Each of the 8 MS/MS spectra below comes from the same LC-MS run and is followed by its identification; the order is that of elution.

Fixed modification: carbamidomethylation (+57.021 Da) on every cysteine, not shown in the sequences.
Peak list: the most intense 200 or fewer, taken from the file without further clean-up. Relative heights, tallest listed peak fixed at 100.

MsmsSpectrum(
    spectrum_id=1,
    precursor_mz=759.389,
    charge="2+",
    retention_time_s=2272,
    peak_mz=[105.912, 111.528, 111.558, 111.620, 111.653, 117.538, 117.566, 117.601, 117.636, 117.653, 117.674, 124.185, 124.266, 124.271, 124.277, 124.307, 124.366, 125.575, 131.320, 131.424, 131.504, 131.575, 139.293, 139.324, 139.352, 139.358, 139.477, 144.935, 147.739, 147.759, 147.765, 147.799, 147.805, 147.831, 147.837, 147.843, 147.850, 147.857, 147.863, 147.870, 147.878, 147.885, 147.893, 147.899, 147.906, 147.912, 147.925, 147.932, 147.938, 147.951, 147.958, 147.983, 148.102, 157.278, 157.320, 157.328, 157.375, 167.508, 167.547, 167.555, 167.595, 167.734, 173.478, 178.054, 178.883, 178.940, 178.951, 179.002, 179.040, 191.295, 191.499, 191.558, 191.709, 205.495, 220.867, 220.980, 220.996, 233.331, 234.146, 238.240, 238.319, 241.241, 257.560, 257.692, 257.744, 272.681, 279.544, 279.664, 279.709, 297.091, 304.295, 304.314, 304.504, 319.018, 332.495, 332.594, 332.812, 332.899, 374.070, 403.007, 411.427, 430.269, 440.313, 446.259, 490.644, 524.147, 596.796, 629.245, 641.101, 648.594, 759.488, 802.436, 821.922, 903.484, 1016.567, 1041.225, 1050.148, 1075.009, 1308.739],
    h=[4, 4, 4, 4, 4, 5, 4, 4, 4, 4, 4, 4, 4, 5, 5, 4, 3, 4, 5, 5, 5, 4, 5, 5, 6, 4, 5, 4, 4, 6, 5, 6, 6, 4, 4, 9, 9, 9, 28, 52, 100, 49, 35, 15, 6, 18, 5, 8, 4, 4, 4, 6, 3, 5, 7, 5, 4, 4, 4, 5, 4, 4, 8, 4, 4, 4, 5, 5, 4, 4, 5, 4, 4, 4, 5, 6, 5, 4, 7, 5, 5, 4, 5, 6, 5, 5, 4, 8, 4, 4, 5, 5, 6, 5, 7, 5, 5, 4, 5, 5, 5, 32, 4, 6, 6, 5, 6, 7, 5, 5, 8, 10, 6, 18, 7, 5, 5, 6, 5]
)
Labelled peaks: y2 +SK (234.146); y4 +PV (430.269); y8 (802.436); y9 +T (903.484); y10 +L (1016.567)
Proposed peptide: VDESALTGESVPVSK
Reliability: good, 90%
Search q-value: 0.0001 | Species: Nitratidesulfovibrio vulgaris

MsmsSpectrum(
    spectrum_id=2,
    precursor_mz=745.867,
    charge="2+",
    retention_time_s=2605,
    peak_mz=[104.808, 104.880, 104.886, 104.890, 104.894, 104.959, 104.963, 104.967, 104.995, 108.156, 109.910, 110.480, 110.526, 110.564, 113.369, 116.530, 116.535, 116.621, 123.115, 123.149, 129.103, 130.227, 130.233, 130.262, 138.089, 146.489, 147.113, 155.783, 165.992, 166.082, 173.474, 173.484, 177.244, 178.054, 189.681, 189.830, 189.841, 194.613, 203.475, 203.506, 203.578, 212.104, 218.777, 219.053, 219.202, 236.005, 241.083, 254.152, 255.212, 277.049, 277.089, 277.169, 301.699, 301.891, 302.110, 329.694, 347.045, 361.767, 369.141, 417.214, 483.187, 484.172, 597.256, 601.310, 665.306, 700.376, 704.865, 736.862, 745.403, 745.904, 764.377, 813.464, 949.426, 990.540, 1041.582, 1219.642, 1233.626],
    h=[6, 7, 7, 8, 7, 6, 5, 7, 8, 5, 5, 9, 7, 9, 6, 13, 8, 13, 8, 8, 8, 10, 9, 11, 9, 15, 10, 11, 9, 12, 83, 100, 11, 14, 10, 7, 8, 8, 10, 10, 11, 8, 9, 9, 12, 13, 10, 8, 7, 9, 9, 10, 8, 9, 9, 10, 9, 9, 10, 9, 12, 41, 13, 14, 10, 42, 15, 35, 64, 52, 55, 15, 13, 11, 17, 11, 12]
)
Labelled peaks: y6 (665.306); y7 +V (764.377); y9 +LI (990.540); y12 +GAD (1233.626); y6-CH4SO (601.310); y7-CH4SO (700.376); b2-NH3 (241.083); b4-NH3 (369.141); b5-H2O (483.187); b5-NH3 (484.172); b6-NH3 (597.256); prec-H2O 2+ (736.862); internal IVM(ox)G (417.214)
Proposed peptide: QEGADLIVM(ox)GANTR
Reliability: good, 90%
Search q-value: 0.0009 | Species: Nitratidesulfovibrio vulgaris

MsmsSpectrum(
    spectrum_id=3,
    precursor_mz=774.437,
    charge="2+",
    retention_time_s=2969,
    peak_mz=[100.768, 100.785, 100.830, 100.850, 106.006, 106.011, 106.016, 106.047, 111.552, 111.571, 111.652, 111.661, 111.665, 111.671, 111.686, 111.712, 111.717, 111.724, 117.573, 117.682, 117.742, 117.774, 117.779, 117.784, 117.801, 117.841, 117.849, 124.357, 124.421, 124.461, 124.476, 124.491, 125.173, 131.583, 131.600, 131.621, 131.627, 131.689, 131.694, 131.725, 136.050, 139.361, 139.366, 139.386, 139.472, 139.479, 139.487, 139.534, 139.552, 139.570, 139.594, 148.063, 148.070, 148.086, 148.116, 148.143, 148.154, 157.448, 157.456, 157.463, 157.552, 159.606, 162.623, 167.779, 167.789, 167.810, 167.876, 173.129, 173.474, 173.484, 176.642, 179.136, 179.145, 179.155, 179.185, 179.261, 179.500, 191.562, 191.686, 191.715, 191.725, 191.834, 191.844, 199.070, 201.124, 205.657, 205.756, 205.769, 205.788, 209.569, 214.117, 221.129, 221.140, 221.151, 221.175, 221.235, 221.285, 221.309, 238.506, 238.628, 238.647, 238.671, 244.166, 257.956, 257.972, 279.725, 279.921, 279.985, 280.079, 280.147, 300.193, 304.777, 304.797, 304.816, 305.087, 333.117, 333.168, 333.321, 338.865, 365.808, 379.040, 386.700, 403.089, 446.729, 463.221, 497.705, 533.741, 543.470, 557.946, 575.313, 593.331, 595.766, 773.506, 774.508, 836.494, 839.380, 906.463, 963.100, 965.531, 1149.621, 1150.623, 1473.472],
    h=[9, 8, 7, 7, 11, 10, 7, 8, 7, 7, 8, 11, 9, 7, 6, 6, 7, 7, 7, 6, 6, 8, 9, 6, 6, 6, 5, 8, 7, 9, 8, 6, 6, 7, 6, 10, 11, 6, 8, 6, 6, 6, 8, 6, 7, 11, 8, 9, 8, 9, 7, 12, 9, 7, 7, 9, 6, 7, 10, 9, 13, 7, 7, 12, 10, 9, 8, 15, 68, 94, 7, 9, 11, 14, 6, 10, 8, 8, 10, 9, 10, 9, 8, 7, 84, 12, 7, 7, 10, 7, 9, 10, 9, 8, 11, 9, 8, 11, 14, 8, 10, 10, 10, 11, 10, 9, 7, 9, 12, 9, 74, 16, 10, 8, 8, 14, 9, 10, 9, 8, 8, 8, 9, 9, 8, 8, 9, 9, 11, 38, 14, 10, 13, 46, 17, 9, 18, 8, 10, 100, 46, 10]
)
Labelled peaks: y2 +PK (244.166); y8 (836.494); y9 +E (965.531); y11 +PS (1149.621); y11 2+ (575.313); b2 +TV (201.124); b3 +V (300.193); a2 (173.129); internal PAPVEV (593.331); y11 isotope (1150.623)
Proposed peptide: TVVVPSEPAPVEVPK
Reliability: good, 90%
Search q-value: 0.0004 | Species: Nitratidesulfovibrio vulgaris

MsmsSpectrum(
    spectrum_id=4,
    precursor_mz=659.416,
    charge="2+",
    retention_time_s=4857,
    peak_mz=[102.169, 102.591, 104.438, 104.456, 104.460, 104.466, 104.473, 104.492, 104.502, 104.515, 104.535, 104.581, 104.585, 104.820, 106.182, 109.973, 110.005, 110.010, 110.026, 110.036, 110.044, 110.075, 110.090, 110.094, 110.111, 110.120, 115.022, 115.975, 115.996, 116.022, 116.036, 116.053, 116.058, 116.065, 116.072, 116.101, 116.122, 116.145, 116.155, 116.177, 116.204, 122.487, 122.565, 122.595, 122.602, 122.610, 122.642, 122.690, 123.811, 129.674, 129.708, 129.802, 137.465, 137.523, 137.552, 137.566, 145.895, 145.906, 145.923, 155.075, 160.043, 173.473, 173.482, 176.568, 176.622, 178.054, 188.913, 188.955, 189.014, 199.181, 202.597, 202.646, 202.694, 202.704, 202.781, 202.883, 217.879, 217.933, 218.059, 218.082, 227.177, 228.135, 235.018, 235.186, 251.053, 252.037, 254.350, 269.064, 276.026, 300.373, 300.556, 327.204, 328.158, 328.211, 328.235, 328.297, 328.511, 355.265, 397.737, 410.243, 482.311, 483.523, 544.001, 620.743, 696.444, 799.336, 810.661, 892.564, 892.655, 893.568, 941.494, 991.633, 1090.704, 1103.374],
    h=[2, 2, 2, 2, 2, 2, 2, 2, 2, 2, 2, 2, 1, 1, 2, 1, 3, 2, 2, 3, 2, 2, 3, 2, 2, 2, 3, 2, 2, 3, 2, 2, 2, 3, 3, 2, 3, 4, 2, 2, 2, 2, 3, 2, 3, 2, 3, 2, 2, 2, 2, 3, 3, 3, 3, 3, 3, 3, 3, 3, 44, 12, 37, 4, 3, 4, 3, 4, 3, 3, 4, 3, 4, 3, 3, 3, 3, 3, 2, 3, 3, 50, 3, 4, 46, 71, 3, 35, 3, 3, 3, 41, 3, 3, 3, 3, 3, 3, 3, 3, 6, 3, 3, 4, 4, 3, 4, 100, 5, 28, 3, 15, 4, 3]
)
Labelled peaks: y4 (482.311); y6 +TL (696.444); y8 +PV (892.564); y9 +V (991.633); y10 +V (1090.704); b2 +IN (228.135); b3 +V (327.204); internal NVVP (410.243); y8 isotope (893.568)
Proposed peptide: INVVPVTLPPLR
Reliability: good, 90%
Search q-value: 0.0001 | Species: Nitratidesulfovibrio vulgaris

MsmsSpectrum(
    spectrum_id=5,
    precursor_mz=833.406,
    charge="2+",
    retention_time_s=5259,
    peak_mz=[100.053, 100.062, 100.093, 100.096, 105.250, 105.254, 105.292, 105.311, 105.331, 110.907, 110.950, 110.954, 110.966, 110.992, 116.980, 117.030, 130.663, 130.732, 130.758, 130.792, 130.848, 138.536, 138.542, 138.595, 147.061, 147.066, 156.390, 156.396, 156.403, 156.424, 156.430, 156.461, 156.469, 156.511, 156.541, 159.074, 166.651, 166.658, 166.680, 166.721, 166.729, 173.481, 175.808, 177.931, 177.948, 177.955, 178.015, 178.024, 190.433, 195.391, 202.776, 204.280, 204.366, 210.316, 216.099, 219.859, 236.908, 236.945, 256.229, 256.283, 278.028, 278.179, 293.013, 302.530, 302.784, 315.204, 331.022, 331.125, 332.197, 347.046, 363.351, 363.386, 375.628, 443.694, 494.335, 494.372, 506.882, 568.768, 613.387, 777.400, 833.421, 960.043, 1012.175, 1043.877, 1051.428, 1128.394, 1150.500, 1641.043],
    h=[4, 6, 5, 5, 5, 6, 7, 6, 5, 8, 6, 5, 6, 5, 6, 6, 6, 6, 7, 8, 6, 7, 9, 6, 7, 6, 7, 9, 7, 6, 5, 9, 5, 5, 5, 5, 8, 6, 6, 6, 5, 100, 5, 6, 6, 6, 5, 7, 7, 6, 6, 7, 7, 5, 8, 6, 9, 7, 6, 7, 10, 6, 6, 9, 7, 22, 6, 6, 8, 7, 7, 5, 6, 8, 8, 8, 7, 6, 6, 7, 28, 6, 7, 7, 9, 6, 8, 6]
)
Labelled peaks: y3 +GQK (332.197); b2 +NT (216.099); b3 +D (331.125); b8 (1051.428); b9 +V (1150.500)
Proposed peptide: NTDIHCFYVAIGQK
Reliability: good, 90%
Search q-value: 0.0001 | Species: Nitratidesulfovibrio vulgaris

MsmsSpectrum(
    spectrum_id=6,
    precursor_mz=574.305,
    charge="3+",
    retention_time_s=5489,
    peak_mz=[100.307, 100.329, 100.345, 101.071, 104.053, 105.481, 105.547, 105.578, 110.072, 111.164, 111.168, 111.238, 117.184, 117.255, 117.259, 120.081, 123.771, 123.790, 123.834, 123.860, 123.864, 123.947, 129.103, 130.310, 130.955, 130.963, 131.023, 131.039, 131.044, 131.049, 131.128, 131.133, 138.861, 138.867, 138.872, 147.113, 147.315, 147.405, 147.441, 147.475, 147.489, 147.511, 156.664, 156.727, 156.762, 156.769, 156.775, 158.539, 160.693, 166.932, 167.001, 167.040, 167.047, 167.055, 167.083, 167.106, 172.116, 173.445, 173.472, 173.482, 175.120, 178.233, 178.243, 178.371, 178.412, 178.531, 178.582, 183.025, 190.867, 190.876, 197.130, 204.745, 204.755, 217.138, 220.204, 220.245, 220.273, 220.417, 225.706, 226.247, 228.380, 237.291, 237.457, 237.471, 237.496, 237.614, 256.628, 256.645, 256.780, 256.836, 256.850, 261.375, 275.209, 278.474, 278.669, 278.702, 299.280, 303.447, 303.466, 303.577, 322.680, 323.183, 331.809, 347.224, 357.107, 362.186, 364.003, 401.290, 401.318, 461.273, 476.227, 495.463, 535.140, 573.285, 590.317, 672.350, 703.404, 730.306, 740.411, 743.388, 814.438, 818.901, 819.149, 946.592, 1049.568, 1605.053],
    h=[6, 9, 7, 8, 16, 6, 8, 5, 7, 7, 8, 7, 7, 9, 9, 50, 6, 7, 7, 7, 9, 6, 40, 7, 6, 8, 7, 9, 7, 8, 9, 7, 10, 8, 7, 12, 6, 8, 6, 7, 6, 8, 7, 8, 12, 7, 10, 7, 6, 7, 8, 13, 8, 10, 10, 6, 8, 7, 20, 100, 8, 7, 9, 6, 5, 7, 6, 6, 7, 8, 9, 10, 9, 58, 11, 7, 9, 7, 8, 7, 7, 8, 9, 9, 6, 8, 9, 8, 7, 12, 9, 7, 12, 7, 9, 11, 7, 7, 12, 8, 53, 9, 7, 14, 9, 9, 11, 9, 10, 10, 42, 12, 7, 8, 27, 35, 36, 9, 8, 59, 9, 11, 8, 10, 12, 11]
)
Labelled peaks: y1 +K (147.113); y2 +K (275.209); y4 +GE (461.273); y5 +E (590.317); y6 +I (703.404); y9 +AFQ (1049.568); b3 +(pyro)-QLH (362.186); b4 +N (476.227); b6 +PV (672.350); b7 +A (743.388); y1-H2O (129.103); y7-NH3 (814.438); a2 (197.130); imm(Q) (101.071); imm(H) (110.072); imm(F) (120.081)
Proposed peptide: (pyro)-QLHNPVAFQIEGEKK
Reliability: firm, 99%
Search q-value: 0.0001 | Species: Nitratidesulfovibrio vulgaris

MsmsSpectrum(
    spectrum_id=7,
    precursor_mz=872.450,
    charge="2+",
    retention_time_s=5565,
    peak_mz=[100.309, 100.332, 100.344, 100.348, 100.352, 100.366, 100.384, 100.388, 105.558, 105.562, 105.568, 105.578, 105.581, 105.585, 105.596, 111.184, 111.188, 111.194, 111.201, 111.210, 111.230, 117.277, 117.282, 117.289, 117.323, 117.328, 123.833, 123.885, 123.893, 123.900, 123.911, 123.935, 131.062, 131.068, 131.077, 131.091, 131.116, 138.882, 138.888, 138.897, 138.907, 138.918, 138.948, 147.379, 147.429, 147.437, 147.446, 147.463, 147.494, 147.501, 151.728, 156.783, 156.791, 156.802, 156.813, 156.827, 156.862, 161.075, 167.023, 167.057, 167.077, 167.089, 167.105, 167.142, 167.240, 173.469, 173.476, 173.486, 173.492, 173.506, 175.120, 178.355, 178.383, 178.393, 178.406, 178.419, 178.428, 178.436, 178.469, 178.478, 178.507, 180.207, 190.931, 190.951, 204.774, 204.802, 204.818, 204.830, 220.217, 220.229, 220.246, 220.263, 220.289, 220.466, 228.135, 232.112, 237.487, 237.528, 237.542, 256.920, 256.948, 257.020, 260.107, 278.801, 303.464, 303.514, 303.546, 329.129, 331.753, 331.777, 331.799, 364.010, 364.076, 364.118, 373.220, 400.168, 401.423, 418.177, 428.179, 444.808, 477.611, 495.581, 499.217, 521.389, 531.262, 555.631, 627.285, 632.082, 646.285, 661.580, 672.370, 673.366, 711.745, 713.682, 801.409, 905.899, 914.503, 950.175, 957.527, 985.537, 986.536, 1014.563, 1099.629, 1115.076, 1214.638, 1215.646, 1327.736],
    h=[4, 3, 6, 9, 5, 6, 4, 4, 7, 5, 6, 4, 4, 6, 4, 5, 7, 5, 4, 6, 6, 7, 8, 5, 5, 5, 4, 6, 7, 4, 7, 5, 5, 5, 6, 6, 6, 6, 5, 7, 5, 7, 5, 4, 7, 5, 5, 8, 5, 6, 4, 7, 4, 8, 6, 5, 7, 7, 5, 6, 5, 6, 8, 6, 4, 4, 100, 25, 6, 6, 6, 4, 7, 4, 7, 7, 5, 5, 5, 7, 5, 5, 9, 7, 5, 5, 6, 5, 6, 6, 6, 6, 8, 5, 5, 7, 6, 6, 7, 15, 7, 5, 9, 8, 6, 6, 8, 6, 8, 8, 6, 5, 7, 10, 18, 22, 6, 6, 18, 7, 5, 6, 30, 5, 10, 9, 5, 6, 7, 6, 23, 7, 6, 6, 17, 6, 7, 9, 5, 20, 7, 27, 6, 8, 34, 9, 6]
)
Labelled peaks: y1 +R (175.120); y6 (672.370); y7 +E (801.409); y8 +L (914.503); y9 +A (985.537); b5 (428.179); b6 +A (499.217); b7 +F (646.285); y9 isotope (986.536)
Proposed peptide: (pyro)-QTSAGAFLALEPAVTER
Reliability: good, 90%
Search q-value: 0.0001 | Species: Nitratidesulfovibrio vulgaris

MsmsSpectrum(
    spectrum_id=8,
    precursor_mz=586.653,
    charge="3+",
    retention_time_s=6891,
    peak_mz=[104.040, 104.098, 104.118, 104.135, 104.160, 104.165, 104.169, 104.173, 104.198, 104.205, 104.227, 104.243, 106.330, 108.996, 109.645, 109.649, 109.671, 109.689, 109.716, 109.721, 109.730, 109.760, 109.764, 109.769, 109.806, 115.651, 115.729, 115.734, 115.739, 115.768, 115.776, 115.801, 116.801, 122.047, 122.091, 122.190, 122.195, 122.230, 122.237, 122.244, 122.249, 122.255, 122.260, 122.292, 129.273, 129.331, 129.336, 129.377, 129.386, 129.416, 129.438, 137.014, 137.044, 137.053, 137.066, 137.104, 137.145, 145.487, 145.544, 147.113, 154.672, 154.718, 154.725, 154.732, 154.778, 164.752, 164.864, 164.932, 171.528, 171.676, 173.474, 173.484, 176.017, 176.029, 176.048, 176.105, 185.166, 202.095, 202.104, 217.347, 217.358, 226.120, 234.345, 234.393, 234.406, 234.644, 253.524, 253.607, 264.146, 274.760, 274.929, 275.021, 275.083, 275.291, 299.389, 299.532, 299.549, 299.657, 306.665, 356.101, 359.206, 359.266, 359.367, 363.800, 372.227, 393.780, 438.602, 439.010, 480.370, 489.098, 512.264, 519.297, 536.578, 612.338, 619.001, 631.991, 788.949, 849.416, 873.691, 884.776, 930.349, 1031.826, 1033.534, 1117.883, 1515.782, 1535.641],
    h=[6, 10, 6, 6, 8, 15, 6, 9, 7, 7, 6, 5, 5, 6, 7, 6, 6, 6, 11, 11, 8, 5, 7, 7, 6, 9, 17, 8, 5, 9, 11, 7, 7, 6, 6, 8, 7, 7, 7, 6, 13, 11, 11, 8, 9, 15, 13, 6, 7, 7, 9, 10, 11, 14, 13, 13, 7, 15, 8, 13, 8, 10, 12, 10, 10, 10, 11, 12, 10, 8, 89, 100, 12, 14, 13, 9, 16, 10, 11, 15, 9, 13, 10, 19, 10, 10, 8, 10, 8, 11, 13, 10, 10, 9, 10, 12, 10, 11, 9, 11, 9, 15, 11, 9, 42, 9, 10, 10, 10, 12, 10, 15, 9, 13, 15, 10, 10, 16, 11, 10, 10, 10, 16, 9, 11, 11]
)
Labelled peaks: y1 +K (147.113); y3 +PQ (372.227); y4 +F (519.297); y7 +SQD (849.416); y9 +AL (1033.534); b7 (612.338)
Proposed peptide: AGLAADLIALSQDFPQK
Reliability: good, 90%
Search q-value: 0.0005 | Species: Nitratidesulfovibrio vulgaris

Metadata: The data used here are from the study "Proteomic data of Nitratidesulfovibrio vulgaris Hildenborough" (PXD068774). The biological material was derived from Nitratidesulfovibrio vulgaris str. Hildenborough. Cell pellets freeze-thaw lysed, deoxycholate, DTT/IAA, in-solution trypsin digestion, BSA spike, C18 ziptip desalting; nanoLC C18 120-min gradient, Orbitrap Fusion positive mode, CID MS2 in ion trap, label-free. Sample conditions: strain: Hildenborough DSM 644; material: whole cell pellet; treatment: no sulfamethoxazole; dose: 0 µM; medium: hydrogen, acetate, sulfate; time: day 31, late stationary phase; extract: tryptic digest of crude extract. Enzyme used for proteolysis: trypsin. The instrument in this experiment was Orbitrap Fusion; ions were fragmented by HCD.